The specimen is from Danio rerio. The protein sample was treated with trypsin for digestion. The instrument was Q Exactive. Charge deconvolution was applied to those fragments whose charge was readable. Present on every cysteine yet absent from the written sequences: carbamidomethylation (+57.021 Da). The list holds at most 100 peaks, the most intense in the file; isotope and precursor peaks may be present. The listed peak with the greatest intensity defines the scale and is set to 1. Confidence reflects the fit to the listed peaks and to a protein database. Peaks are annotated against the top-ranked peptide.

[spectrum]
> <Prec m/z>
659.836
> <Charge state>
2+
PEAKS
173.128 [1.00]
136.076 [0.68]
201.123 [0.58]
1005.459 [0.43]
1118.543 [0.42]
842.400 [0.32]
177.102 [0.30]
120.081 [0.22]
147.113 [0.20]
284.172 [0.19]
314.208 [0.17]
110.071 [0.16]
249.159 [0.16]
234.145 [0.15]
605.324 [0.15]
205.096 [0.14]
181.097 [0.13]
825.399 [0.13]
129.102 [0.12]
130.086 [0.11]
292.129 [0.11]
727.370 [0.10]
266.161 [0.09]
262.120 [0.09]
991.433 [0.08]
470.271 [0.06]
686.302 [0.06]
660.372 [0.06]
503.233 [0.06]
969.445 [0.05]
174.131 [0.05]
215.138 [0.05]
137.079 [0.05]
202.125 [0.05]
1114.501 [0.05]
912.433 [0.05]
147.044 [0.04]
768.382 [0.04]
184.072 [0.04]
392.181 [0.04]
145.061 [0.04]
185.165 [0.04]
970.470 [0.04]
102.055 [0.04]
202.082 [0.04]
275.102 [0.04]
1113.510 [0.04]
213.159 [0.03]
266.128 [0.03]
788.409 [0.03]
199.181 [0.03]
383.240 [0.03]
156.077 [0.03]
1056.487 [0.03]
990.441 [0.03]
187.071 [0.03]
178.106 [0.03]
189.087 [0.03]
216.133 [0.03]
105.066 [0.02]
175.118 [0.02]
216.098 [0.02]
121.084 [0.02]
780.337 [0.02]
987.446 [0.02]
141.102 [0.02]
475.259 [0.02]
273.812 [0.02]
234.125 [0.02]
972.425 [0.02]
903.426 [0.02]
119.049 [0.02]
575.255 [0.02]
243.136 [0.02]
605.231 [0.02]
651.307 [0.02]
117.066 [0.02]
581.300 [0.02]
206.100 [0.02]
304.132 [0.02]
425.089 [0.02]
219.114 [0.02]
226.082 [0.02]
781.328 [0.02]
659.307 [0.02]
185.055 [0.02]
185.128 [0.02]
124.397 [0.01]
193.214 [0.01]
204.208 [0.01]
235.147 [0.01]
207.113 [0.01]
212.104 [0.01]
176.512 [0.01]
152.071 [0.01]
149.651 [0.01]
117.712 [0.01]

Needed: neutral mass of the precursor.
First m/z − 1.00728, then × 2: 1317.657 Da.

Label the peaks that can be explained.
y1 147.113; y2 284.172; y3 383.240; y4 470.271; y6 727.370; y7 842.400; y8 1005.459; y8++ 503.233; y9 1118.543; b2 201.123; b3 314.208; y1-H2O 129.102; y1-NH3 130.086; y2-H2O 266.161; y5-NH3 581.300; y8-H2O 987.446; a2 173.128; internal QS 216.098; internal LYD 392.181; immonium E 102.055; immonium H 110.071; immonium Y 136.076; immonium Y isotope 137.079; a2 isotope 174.131; b2 isotope 202.125

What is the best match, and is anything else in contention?
SILYDEQSVHK
How sure: very strong, 99%
Not ruled out: none close

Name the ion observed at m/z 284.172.
The peak at m/z 284.172 comes from y2, that is, the last 2 residues (HK), charge 1+.